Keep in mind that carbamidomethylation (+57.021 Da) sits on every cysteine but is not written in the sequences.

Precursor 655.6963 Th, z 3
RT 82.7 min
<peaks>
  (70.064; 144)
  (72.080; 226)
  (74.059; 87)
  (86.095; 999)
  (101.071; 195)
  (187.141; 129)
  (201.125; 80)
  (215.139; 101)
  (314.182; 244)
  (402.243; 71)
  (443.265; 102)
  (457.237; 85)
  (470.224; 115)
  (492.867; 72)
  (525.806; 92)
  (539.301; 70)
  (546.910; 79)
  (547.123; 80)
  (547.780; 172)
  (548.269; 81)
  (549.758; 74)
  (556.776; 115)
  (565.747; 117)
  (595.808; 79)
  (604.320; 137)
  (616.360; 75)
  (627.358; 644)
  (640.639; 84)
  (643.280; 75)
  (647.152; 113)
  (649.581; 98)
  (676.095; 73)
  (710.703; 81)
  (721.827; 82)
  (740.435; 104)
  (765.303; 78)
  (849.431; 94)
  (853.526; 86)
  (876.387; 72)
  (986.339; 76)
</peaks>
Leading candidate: LTNPETLQQSLLPQLNR
P(correct): 85%
Molecular formula: C85H145N25O28
Error: -1.0 ppm
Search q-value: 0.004
Cleavage: one end was not made by the enzyme
Order not shown by the fragments: L1-T2, N3-S10, P13-Q14, L15-R17
Annotation: y3 (402.243), y5 (627.358), y5²⁺ (314.182), y6 (740.435), y7 (853.526), b2 (215.139), y9-H2O²⁺ (525.806), a2 (187.141), internal SL (201.125), internal LQQS (457.237), imm(P) (70.064), imm(T) (74.059), imm(L/I) (86.095), imm(Q) (101.071)

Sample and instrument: Organism: Morus alba. Sample details: material: suspension culture cells; extract: total protein, phenol extraction, tryptic digest. Digestion protease: trypsin. Fragment spectra were generated by CID and measured on 6550 iFunnel Q-TOF LC/MS.